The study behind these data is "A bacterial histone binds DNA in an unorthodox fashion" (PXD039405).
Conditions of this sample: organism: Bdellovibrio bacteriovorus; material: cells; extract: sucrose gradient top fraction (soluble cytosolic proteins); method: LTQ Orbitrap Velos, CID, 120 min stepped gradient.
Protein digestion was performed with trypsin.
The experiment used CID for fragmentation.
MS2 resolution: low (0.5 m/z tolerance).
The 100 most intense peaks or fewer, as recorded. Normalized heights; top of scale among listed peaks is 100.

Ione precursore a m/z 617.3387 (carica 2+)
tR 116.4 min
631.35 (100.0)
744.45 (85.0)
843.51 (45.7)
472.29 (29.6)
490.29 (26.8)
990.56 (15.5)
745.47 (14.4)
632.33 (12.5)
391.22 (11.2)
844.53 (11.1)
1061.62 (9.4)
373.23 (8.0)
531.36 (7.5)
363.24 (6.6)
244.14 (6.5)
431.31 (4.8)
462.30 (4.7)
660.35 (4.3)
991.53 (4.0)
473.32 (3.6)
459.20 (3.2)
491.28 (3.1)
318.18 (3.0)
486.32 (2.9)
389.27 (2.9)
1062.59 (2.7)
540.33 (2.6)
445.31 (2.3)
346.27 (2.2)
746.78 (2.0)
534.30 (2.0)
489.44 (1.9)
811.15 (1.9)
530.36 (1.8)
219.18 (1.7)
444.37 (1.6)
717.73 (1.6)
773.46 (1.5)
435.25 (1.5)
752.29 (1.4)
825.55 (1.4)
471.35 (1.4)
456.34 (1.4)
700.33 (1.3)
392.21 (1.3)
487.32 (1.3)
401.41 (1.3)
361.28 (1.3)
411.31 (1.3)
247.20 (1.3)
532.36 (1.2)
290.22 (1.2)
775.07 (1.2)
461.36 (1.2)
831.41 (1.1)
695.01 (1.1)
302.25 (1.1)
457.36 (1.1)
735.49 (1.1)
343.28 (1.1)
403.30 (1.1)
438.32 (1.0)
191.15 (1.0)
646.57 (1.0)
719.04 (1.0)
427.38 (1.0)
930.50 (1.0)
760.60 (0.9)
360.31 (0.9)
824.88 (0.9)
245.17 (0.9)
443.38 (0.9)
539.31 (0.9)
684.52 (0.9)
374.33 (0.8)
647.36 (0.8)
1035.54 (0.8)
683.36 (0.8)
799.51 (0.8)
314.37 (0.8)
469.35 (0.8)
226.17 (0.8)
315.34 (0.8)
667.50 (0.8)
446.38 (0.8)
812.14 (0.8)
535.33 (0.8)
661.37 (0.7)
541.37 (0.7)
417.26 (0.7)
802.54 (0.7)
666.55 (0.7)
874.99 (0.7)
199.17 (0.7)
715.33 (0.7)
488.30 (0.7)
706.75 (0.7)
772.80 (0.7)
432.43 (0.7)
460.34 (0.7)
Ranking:
* TAAFVIPVMER [99%]
Molecular formula: C56H92N14O15S | Calculated mass: 1232.6587 Da | Mass error: +3.3 ppm | Share of listed intensity explained: 80% | Cleavages seen: 5 of 10 | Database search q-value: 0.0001 | Protein: ATP-dependent RNA helicase (B9G79_02180, A0A1Z3N4Q4) | Position in protein: 52-62 | Precursor neutral mass: 1232.663 Da | Order taken from the database: T1-A2, P7-R11
Assignments: 244.14 -> b3; 363.24 -> a4; 373.23 -> b4-H2O; 374.33 -> b4-H2O 13C; 391.22 -> b4; 392.21 -> b4 13C; 462.30 -> a5; 472.29 -> b5-H2O; 473.32 -> b5-H2O 13C; 490.29 -> b5; 491.28 -> b5 13C; 531.36 -> y9++; 631.35 -> y5; 632.33 -> y5 13C; 744.45 -> y6; 745.47 -> y6 13C; 843.51 -> y7; 844.53 -> y7 13C; 990.56 -> y8; 991.53 -> y8 13C; 1061.62 -> y9; 1062.59 -> y9 13C